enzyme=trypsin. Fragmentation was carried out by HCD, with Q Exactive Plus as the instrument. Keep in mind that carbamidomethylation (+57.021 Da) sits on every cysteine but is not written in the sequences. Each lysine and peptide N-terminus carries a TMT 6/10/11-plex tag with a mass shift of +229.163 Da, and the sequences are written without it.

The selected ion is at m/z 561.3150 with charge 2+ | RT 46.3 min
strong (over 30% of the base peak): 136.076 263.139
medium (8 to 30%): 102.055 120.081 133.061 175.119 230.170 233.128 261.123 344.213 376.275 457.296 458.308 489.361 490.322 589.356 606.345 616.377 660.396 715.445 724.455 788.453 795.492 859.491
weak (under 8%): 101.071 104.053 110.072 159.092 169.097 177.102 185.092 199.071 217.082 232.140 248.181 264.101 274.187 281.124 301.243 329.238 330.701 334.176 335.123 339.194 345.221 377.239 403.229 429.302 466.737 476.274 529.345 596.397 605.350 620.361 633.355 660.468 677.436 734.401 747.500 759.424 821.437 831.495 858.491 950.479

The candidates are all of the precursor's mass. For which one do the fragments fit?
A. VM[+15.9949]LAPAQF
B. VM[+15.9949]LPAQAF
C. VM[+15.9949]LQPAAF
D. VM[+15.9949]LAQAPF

D, sequence VM[+15.9949]LAQAPF. Match counts for b and y ions: 4 for A, 3 for B, 3 for C and 8 for D.

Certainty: firm, 99%
Explained peaks:
y2+	263.139
immonium F	120.081
b5+	788.453
whole tag	230.170
b6+	859.491
b5-CH4SO+	724.455
b6-CH4SO+	795.492
b3+	589.356
b4+	660.396
b2+	476.274
immonium Q	101.071
immonium M	104.053
y3+	334.176
b1+	329.238
b4-CH4SO+	596.397
a6+	831.495
a1+	301.243